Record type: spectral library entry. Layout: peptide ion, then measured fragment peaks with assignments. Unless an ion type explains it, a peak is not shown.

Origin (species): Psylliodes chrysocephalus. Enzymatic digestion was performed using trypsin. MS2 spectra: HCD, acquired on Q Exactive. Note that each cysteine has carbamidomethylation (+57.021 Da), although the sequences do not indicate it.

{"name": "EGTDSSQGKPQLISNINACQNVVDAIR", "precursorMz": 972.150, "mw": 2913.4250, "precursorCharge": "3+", "mz": [202.081, 226.118, 228.134, 288.202, 314.180, 339.202, 359.240, 385.136, 403.142, 452.287, 472.165, 474.266, 490.174, 537.773, 573.333, 605.787, 614.795, 662.326, 671.335, 672.401, 705.272, 705.849, 706.343, 744.276, 762.867, 763.365, 771.867, 786.454, 819.398, 828.412, 890.382, 897.469, 912.455, 914.509, 966.468, 1013.031, 1074.535, 1097.504, 1105.576, 1145.587, 1200.584, 1210.576, 1211.564, 1213.147, 1228.573, 1242.586, 1243.580, 1256.631, 1259.614, 1305.667, 1323.650, 1324.641, 1341.651, 1372.682, 1486.721, 1542.746, 1556.769, 1573.757, 1655.818, 1769.872], "h": [63, 67, 127, 142, 54, 140, 286, 47, 63, 141, 156, 372, 60, 127, 540, 149, 114, 59, 53, 166, 52, 46, 49, 46, 61, 69, 61, 339, 130, 194, 192, 43, 53, 364, 44, 62, 592, 53, 44, 640, 59, 48, 62, 53, 139, 54, 73, 54, 1000, 46, 61, 71, 146, 134, 74, 71, 58, 254, 64, 43], "annotation": ["internal-SN", "internal-PQ", "internal-NI", "y2", "internal-QGK", "internal-PQL", "y3", "b4-H2O", "b4", "internal-PQLI", "b5-H2O", "y4", "b5", "y9^2+", "y5", "b12-H2O^2+", "b12^2+", "b13-H2O^2+", "b13^2+", "y6", "b7", "b14-H2O^2+", "b14-NH3^2+", "b8-H2O", "b15-H2O^2+", "b15-NH3^2+", "b15^2+", "y7", "b16-H2O^2+", "b16^2+", "b9", "y8-NH3", "b18-NH3^2+", "y8", "p-NH3^3+", "y18^2+", "y9", "b11-H2O", "y20^2+", "y10", "a12", "b12-H2O", "b12-NH3", "y22^2+", "b12", "y11-NH3", "y11-NH3 iso1", "y23^2+", "y11", "y24-NH3^2+", "b13-H2O", "b13-NH3", "b13", "y12", "y13", "b15", "y14-NH3", "y14", "b16", "b17"]}
Confidence: 99%

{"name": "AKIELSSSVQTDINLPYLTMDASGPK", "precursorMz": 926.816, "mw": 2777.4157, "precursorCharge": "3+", "mz": [197.129, 200.140, 201.125, 215.138, 228.134, 229.119, 230.114, 233.128, 244.166, 261.123, 301.189, 343.159, 374.208, 442.265, 459.255, 555.350, 574.283, 581.288, 590.290, 630.324, 642.379, 646.829, 705.322, 743.886, 800.438, 806.375, 859.429, 915.530, 919.454, 1043.578, 1060.525, 1082.521, 1179.572, 1259.648, 1292.650, 1372.718, 1406.717, 1486.764, 1599.863], "h": [47, 113, 82, 39, 83, 62, 49, 86, 63, 109, 42, 25, 53, 48, 58, 71, 60, 52, 263, 55, 24, 23, 89, 24, 121, 217, 104, 79, 169, 88, 59, 110, 1000, 130, 73, 69, 95, 72, 79], "annotation": ["internal-LT-H2O", "b2", "internal-LS", "internal-LT", "internal-VQ", "internal-DI", "internal-QT", "internal-PY-CO", "y2", "internal-PY", "y3", "internal-DIN", "internal-LPY", "b4", "y5", "b5", "y6", "y11-H2O^2+", "y11^2+", "b12^2+", "b6", "y12^2+", "y7", "b14^2+", "b15^2+", "y8", "y16-H2O^2+", "b9", "y9", "b10", "y20-NH3^2+", "y10", "y11", "b12", "y12", "b13", "y13", "b14", "b15"]}
Confidence: 99%

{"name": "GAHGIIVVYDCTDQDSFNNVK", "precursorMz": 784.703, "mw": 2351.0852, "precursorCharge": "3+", "mz": [185.165, 213.159, 217.082, 228.171, 244.092, 246.181, 248.114, 266.125, 276.064, 279.097, 323.145, 324.695, 360.226, 374.228, 377.112, 408.236, 436.230, 439.127, 455.759, 457.237, 467.223, 474.266, 513.276, 521.320, 549.314, 620.387, 621.328, 630.371, 648.383, 664.282, 708.369, 747.451, 806.370, 823.393, 910.521, 934.430, 951.455, 1025.545, 1049.446, 1066.479, 1149.527, 1150.512, 1167.526, 1185.581, 1327.568, 1442.595], "h": [35, 35, 36, 58, 65, 113, 37, 92, 114, 185, 155, 35, 176, 101, 88, 113, 395, 98, 82, 36, 65, 279, 35, 83, 491, 76, 132, 38, 1000, 87, 375, 975, 34, 501, 191, 232, 258, 221, 109, 486, 59, 73, 284, 58, 124, 119], "annotation": ["internal-IV-CO", "internal-IV", "internal-TD", "y2-H2O", "internal-DQ", "y2", "b3-H2O", "b3", "internal-DC", "internal-YD", "b4", "b7^2+", "y3", "b8^2+", "internal-DCT", "a5", "b5", "internal-YDC", "b9^2+", "y4-NH3", "y8-H2O^2+", "y4", "b10^2+", "a6", "b6", "a7", "y5", "b7-H2O", "b7", "y11^2+", "y6", "b8", "y7-NH3", "y7", "b9", "y8-NH3", "y8", "b10", "y9-NH3", "y9", "y10-H2O", "y10-NH3", "y10", "b11", "y11", "y12"]}
Confidence: 99%

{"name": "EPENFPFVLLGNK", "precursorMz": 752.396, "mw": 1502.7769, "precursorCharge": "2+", "mz": [120.081, 129.102, 130.087, 147.113, 199.108, 209.092, 227.102, 261.156, 285.156, 318.177, 338.134, 344.198, 431.262, 444.273, 452.178, 457.281, 544.344, 570.364, 599.244, 643.418, 790.478, 887.531, 1034.602, 1148.635], "h": [386, 324, 110, 185, 104, 234, 97, 99, 58, 307, 97, 129, 230, 53, 240, 116, 224, 66, 409, 104, 79, 1000, 116, 60], "annotation": ["immonium F", "y1-H2O", "y1-NH3", "y1", "a2", "b2-H2O", "b2", "y2", "internal-LGN", "y3", "b3-H2O", "internal-PFV", "y4", "y8^2+", "b4-H2O", "internal-PFVL", "y5", "internal-PFVLL", "b5-H2O", "y6", "y7", "y8", "y9", "y10"]}
Confidence: 99%

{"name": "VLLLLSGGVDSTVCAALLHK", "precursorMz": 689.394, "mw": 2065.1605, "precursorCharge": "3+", "mz": [147.113, 185.165, 202.083, 213.160, 284.171, 301.152, 315.166, 326.243, 340.259, 397.256, 411.336, 439.328, 510.343, 581.378, 607.815, 652.416, 714.372, 757.885, 812.446, 814.429, 870.966, 911.510, 918.989, 1012.552, 1099.590, 1214.615, 1427.739], "h": [259, 713, 180, 1000, 239, 107, 128, 724, 194, 140, 113, 198, 119, 133, 96, 119, 228, 407, 386, 363, 174, 243, 103, 138, 212, 374, 92], "annotation": ["y1", "a2", "internal-SGG", "b2", "y2", "internal-SGGV", "internal-LSGG", "b3", "internal-LLL", "y3", "a4", "b4", "y4", "y5", "y11^2+", "y6", "y14^2+", "y15^2+", "y7", "y16^2+", "y17^2+", "y8", "y18-NH3^2+", "y9", "y10", "y11", "y14"]}
Confidence: 99%